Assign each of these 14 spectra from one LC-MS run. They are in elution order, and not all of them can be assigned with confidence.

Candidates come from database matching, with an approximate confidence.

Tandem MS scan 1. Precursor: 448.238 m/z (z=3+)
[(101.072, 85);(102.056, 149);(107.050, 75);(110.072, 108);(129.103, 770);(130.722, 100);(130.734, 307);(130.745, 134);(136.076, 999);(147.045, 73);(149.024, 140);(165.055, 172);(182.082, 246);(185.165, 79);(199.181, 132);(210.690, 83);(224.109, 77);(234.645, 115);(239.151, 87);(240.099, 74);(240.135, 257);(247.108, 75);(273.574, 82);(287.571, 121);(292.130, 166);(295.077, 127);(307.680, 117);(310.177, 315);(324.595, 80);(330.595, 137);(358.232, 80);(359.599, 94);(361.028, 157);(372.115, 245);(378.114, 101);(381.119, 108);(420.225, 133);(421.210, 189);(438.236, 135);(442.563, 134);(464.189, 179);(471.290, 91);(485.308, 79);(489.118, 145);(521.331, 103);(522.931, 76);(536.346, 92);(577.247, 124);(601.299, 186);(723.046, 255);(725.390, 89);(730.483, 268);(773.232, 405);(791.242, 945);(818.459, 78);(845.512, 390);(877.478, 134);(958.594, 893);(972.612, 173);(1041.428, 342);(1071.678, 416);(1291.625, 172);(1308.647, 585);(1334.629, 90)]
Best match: KKLDEQYQKY
Chance of being right: 0.99
PTMs: none | Backbone bonds with an ion: 7 of 9
Identified fragments: 182.082 y1; 310.177 y2; 438.236 y3; 601.299 y4; 129.103 b2++; 485.308 b4; 307.680 b5++; 420.225 y3-H2O; 421.210 y3-NH3; 234.645 b4-NH3++; 725.390 b6-NH3; 442.563 precursor-NH3+++; 101.072 Imm-Q; 102.056 Imm-E; 136.076 Imm-Y

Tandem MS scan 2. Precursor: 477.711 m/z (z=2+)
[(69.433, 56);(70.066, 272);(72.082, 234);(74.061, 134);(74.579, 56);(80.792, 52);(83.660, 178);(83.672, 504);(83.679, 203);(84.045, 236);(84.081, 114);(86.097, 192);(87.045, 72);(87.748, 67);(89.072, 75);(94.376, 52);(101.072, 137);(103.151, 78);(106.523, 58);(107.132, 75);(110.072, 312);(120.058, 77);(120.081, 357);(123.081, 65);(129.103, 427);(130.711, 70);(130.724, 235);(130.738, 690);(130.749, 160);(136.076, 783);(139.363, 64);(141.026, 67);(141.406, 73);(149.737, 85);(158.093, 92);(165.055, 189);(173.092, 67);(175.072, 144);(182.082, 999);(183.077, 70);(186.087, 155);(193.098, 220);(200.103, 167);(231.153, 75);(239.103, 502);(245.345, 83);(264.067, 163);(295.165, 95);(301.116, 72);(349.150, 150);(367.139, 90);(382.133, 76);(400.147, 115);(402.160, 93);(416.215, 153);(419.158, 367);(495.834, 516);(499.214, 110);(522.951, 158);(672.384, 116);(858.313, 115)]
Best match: no confident match

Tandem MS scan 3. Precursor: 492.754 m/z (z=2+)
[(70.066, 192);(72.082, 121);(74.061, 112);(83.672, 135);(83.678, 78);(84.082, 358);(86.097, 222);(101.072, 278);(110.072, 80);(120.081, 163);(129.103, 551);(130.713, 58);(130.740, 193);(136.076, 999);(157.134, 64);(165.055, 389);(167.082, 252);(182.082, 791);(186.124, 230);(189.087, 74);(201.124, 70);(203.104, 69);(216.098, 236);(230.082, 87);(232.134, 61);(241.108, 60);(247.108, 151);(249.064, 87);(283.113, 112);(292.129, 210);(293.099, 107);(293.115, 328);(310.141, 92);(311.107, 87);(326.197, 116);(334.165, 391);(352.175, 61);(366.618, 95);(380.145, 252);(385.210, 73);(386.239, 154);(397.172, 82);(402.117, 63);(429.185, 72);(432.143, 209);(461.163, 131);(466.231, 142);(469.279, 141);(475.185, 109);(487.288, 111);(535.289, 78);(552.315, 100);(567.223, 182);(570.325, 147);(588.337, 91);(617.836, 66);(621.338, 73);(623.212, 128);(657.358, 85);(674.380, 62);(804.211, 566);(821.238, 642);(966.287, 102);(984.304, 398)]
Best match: GKSLTTSQY
Chance of being right: 0.99
PTMs: none | Backbone bonds with an ion: 6 of 8
Identified fragments: 182.082 y1; 310.141 y2; 397.172 y3; 186.124 b2; 386.239 b4; 487.288 b5; 588.337 b6; 292.129 y2-H2O; 293.115 y2-NH3; 380.145 y3-NH3; 469.279 b5-H2O; 570.325 b6-H2O; 657.358 b7-H2O; 74.061 Imm-T; 84.082 Imm-K-NH3; 86.097 Imm-L/I; 101.072 Imm-Q; 136.076 Imm-Y

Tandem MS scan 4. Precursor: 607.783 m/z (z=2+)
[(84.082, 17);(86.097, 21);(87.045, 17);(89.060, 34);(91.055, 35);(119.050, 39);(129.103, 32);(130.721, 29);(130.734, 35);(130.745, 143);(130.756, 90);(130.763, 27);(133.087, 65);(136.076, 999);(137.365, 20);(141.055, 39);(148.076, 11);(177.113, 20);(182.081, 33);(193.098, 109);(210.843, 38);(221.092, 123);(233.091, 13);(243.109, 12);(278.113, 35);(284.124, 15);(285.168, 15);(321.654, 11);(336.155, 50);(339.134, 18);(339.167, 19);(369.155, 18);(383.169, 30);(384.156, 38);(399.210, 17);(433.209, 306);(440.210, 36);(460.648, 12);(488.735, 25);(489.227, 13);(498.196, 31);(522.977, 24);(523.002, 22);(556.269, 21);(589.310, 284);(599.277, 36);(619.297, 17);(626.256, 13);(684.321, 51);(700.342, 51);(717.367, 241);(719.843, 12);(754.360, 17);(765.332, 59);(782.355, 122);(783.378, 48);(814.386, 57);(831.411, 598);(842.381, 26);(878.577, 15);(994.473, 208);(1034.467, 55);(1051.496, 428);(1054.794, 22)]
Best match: YGYNQRPPYG
Chance of being right: 0.99
PTMs: none | Backbone bonds with an ion: 8 of 9
Identified fragments: 336.155 y3; 433.209 y4; 589.310 y5; 717.367 y6; 831.411 y7; 994.473 y8; 1051.496 y9; 221.092 b2; 384.156 b3; 498.196 b4; 626.256 b5; 782.355 b6; 440.210 b7++; 488.735 b8++; 700.342 y6-NH3; 814.386 y7-NH3; 489.227 y8-NH3++; 1034.467 y9-NH3; 765.332 b6-NH3; 383.169 b6-NH3++; 193.098 a2; 754.360 a6; 243.109 int(NQ); 278.113 int(YN); 285.168 int(QR); 399.210 int(NQR); 136.076 Imm-Y

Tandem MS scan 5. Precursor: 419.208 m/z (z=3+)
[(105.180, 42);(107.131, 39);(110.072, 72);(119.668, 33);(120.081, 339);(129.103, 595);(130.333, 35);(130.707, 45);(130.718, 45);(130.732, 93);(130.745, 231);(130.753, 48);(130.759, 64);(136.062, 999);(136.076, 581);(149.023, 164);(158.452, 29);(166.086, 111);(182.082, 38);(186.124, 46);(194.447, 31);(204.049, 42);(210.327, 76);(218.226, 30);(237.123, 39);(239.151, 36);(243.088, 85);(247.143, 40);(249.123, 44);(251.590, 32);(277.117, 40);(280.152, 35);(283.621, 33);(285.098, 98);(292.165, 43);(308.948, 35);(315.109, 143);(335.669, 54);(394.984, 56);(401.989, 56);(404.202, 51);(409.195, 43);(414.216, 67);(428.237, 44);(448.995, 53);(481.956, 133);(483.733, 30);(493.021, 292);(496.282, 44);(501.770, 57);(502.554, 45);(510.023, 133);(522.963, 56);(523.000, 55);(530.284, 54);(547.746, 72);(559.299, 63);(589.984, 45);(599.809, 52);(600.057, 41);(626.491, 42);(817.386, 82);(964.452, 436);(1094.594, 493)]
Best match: YKFEEHGKAF
Chance of being right: 0.95
PTMs: none | Backbone bonds with an ion: 5 of 9
Identified fragments: 166.086 y1; 237.123 y2; 559.299 y5; 280.152 y5++; 817.386 y7; 409.195 y7++; 964.452 y8; 292.165 b2; 335.669 y6-H2O++; 110.072 Imm-H; 120.081 Imm-F; 136.076 Imm-Y

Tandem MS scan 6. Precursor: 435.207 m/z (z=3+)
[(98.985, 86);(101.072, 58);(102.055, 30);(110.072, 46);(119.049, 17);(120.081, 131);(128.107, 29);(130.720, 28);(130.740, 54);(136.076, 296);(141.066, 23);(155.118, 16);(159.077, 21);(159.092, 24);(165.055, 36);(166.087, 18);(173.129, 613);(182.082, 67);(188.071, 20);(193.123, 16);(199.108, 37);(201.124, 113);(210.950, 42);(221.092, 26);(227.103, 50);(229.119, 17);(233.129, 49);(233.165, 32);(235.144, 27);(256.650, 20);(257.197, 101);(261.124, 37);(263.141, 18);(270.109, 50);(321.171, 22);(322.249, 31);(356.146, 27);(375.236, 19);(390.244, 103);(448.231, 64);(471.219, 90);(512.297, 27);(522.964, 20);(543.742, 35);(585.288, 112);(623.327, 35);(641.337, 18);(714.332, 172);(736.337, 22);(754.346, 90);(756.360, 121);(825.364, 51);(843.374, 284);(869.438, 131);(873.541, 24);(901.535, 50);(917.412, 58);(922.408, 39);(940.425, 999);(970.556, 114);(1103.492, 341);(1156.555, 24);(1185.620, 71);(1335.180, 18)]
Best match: TVYPEEHSRW
Chance of being right: 0.99
PTMs: none | Backbone bonds with an ion: 6 of 9
Identified fragments: 448.231 y3; 585.288 y4; 714.332 y5; 843.374 y6; 940.425 y7; 1103.492 y8; 201.124 b2; 825.364 y6-H2O; 543.742 y8-NH3++; 173.129 a2; 199.108 int(PE-CO); 227.103 int(PE); 233.129 int(YP-CO); 235.144 int(VY-CO); 261.124 int(YP); 263.141 int(VY); 356.146 int(PEE); 736.337 int(PEEHSR); 102.055 Imm-E; 110.072 Imm-H; 136.076 Imm-Y; 159.092 Imm-W

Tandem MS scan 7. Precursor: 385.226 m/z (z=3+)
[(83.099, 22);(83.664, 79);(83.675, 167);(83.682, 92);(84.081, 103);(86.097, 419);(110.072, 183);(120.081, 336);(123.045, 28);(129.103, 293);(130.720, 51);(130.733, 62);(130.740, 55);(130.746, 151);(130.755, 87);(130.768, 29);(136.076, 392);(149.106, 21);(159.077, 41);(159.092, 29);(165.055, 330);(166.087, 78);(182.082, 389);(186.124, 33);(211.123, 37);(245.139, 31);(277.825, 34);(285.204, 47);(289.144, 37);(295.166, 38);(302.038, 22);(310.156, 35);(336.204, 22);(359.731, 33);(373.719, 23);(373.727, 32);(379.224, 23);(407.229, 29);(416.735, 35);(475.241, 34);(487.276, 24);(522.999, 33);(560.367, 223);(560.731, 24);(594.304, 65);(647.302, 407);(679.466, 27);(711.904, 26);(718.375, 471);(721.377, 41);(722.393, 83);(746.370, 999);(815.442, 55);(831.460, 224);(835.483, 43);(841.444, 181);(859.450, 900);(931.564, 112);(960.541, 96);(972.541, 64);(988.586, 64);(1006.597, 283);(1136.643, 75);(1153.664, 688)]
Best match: RKFKWGKGF
Chance of being right: 0.90
PTMs: none | Backbone bonds with an ion: 6 of 8
Identified fragments: 166.087 y1; 594.304 y5; 722.393 y6; 285.204 b2; 560.367 b4; 373.727 b5++; 931.564 b7; 988.586 b8; 289.144 y5-NH3++; 379.224 precursor-H2O+++; 1153.664 precursor; 84.081 Imm-K-NH3; 120.081 Imm-F; 159.092 Imm-W
Further peaks fit a co-eluting peptide: HSERHVLLY, charge 3, m/z 385.21; its peaks: 182.082 y1; 295.166 y2; 647.302 b5; 746.370 b6; 859.450 b7; 972.541 b8

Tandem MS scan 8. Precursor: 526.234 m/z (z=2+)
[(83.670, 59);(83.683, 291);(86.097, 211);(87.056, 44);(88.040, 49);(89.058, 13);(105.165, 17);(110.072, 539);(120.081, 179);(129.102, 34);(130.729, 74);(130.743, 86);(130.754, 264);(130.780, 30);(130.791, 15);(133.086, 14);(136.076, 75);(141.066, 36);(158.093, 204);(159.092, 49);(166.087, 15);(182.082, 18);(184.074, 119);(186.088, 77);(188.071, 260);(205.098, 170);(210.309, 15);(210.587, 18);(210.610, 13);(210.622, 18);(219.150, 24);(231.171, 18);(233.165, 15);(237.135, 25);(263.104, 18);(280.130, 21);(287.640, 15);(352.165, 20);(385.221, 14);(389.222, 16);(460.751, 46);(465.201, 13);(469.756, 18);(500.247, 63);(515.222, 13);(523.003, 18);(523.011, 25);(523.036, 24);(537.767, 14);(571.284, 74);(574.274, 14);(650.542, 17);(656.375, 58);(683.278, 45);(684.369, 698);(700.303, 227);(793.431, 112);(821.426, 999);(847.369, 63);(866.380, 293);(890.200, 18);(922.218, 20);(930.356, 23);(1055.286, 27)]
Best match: NAGDRADFW
Chance of being right: 0.90
PTMs: none | Backbone bonds with an ion: 3 of 8
Identified fragments: 205.098 y1; 352.165 y2; 866.380 y7; 186.088 b2; 700.303 b7; 847.369 b8; 683.278 b7-NH3; 87.056 a1; 158.093 a2; 88.040 Imm-D; 120.081 Imm-F; 159.092 Imm-W

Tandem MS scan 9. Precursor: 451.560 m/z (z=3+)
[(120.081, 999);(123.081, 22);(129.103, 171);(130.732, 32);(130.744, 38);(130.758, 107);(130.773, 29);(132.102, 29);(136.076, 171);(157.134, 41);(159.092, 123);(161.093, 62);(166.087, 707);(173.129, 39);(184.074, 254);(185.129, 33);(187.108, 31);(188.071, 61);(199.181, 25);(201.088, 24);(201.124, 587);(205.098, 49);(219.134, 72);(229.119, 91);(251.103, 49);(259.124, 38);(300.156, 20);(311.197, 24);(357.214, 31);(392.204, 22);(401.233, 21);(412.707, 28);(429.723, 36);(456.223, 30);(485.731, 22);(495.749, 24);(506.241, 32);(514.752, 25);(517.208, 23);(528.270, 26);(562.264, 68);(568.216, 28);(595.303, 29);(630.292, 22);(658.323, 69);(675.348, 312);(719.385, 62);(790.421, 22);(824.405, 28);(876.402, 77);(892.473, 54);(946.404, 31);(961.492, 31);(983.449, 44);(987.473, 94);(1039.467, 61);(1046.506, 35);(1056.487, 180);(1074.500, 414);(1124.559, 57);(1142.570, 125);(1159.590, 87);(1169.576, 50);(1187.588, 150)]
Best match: KKWHEDYSLF
Chance of being right: 0.99
PTMs: none | Backbone bonds with an ion: 5 of 9
Identified fragments: 166.087 y1; 129.103 b2++; 824.405 b6; 412.707 b6++; 987.473 b7; 1074.500 b8; 1187.588 b9; 485.731 b7-NH3++; 1056.487 b8-H2O; 1169.576 b9-H2O; 1046.506 a8; 1159.590 a9; 173.129 int(SL-CO); 201.124 int(SL); 251.103 int(YS); 568.216 int(WHED); 120.081 Imm-F; 136.076 Imm-Y; 159.092 Imm-W

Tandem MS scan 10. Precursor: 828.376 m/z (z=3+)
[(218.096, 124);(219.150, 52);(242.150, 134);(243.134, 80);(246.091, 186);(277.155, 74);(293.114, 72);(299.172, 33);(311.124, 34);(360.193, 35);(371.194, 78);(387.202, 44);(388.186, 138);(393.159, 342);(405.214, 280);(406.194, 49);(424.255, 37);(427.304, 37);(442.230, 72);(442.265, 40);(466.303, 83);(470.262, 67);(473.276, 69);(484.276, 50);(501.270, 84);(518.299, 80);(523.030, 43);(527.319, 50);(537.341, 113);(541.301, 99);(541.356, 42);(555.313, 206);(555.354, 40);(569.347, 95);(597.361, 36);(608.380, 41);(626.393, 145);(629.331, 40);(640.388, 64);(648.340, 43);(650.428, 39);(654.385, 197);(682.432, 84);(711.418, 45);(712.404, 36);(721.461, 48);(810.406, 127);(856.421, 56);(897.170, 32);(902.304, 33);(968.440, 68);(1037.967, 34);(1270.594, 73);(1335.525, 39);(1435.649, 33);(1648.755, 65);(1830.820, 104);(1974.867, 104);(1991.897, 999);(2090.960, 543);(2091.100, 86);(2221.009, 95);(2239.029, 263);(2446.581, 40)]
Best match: NMFVGSQATNYGEDLTKNHDEL
Chance of being right: 0.90
PTMs: none | Backbone bonds with an ion: 6 of 21
Identified fragments: 856.421 y7; 1270.594 y11; 1648.755 y14; 1991.897 y18; 2090.960 y19; 246.091 b2; 393.159 b3; 243.134 y2-H2O; 1830.820 y16-NH3; 1974.867 y18-NH3; 2221.009 y20-NH3; 218.096 a2; 388.186 int(SQAT)

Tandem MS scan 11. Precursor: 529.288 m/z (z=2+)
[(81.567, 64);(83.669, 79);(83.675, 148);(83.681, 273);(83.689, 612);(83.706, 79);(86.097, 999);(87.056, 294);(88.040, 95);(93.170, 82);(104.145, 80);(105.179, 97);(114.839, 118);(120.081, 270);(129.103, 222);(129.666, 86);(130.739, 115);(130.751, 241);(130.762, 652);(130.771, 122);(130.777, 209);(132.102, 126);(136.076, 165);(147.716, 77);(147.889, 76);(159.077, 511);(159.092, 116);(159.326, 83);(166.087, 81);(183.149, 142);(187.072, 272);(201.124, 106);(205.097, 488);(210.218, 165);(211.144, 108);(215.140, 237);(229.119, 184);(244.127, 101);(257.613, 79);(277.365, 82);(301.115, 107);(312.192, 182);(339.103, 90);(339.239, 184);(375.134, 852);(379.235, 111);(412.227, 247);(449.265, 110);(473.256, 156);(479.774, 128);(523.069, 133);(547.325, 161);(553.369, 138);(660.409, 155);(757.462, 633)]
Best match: DANPLKTLW
Chance of being right: 0.99
PTMs: none | Backbone bonds with an ion: 5 of 8
Identified fragments: 205.097 y1; 547.325 y4; 660.409 y5; 757.462 y6; 379.235 y6++; 187.072 b2; 301.115 b3; 88.040 a1; 159.077 a2; 339.239 int(PLK); 553.369 int(PLKTL); 86.097 Imm-L/I; 87.056 Imm-N; 159.092 Imm-W

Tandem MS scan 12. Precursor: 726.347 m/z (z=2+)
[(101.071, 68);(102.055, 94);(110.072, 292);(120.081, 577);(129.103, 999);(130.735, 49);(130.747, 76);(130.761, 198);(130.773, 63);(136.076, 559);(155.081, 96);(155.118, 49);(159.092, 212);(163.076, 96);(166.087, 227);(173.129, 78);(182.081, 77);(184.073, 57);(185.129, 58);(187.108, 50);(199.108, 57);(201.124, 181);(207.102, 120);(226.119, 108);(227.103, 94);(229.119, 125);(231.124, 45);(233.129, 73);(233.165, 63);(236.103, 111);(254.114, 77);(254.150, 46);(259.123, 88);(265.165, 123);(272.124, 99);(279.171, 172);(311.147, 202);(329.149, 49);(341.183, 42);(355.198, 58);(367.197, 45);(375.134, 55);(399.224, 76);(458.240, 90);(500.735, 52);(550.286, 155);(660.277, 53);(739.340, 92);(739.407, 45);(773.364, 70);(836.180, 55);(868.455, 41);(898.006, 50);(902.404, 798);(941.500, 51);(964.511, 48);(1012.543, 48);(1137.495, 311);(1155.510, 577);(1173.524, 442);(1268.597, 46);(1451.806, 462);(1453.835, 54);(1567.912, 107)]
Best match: YPFHDIEPSSLF
Chance of being right: 0.90
PTMs: none | Backbone bonds with an ion: 5 of 11
Identified fragments: 166.087 y1; 279.171 y2; 550.286 y5; 660.277 b5; 773.364 b6; 902.404 b7; 1173.524 b10; 1155.510 b10-H2O; 1268.597 b11-H2O; 233.129 a2; 173.129 int(SL-CO); 199.108 int(EP-CO); 201.124 int(SL); 227.103 int(EP); 229.119 int(DI); 254.114 int(PSS-H2O); 272.124 int(PSS); 739.340 int(PFHDIE); 102.055 Imm-E; 110.072 Imm-H; 120.081 Imm-F; 136.076 Imm-Y

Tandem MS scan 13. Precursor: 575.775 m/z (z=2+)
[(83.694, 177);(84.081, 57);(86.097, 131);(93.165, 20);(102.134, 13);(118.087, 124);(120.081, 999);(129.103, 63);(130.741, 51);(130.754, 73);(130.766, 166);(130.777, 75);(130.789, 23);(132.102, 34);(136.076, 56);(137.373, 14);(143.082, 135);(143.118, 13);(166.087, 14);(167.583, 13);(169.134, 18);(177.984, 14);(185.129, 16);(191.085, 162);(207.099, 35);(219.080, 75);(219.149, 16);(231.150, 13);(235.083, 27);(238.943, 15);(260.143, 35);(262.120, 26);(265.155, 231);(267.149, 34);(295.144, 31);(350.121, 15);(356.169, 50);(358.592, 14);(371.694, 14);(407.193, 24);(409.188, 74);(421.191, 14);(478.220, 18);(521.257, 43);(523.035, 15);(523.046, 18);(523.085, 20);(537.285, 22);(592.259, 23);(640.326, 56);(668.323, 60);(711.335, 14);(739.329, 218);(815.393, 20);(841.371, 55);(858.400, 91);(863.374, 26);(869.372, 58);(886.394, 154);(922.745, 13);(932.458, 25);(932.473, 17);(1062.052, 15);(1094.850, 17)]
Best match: SMMKNFFFV
Chance of being right: 0.99
PTMs: none | Backbone bonds with an ion: 7 of 8
Identified fragments: 118.087 y1; 265.155 y2; 932.473 y7; 219.080 b2; 350.121 b3; 478.220 b4; 592.259 b5; 739.329 b6; 886.394 b7; 869.372 b7-NH3; 191.085 a2; 711.335 a6; 858.400 a7; 260.143 int(MK); 262.120 int(NF); 267.149 int(FF-CO); 295.144 int(FF); 409.188 int(NFF); 521.257 int(MKNF); 537.285 int(KNFF); 84.081 Imm-K-NH3; 120.081 Imm-F

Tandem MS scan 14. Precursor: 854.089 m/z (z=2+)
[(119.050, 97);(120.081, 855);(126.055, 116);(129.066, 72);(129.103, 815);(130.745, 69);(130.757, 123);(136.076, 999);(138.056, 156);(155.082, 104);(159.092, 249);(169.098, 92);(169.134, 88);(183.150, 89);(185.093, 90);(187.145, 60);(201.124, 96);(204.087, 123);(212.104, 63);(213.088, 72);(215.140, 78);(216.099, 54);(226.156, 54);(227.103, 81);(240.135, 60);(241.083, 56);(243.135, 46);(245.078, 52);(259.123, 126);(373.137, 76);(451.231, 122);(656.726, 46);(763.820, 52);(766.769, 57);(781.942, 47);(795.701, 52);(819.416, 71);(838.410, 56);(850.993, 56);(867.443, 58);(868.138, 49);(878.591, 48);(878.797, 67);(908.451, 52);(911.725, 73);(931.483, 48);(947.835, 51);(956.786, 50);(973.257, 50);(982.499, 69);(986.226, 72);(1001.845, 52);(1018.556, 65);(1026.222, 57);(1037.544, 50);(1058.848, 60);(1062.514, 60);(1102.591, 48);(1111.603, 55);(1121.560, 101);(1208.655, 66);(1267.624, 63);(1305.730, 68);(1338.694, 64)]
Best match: unidentified

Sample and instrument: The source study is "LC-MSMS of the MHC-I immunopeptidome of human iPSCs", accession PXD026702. The material is from Homo sapiens. The study profiles MHC class I-presented peptides of human induced pluripotent stem cells to find pluripotency-associated peptides that could serve as shared tumor-specific antigens. Three iPSC lines were analysed either untreated or after interferon gamma treatment to raise MHC-I levels, each in two technical injections. Take into account that no protease digestion was applied to these peptides. Data acquired on Q Exactive HF.